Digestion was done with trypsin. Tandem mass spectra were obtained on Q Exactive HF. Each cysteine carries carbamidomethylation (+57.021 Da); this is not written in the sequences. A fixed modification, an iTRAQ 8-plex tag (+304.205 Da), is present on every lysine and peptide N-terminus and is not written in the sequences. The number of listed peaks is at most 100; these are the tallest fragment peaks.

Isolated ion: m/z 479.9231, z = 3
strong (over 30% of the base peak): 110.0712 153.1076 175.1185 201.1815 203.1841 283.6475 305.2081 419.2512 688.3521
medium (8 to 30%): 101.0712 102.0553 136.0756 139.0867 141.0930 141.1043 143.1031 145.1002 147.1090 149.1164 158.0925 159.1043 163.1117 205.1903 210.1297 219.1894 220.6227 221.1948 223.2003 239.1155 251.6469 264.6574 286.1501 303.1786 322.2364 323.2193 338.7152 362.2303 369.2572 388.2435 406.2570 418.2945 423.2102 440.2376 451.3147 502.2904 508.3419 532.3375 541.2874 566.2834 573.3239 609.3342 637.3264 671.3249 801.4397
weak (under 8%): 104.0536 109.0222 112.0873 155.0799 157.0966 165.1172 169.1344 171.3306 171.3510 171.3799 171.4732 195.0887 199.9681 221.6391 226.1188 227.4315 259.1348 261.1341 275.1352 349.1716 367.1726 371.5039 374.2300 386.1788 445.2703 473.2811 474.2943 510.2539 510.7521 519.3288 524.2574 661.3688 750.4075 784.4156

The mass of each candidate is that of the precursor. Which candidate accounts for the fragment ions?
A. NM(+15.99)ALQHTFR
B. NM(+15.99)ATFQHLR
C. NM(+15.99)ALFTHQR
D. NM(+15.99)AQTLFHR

(C)
Tally of matched b and y ions: 8 for A, 6 for B, 12 for C and 6 for D.

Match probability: 0.99
Ion assignments:
mz,ion
110.0712,Imm-H
419.2512,b1
688.3521,y5
175.1185,y1
541.2874,y4
566.2834,b2
637.3264,b3
801.4397,y6
101.0712,Imm-Q
502.2904,b2-CH4SO
440.2376,y3
303.1786,y2
220.6227,y3^2
286.1501,y2-NH3
158.0925,y1-NH3
423.2102,y3-NH3
671.3249,y5-NH3
609.3342,a3
367.1726,THQ internal
750.4075,b4
524.2574,y4-NH3
510.7521,y8^2 iso1
510.2539,y8^2
386.1788,FTH internal
112.0873,Imm-R-NH3
104.0536,Imm-M
784.4156,y6-NH3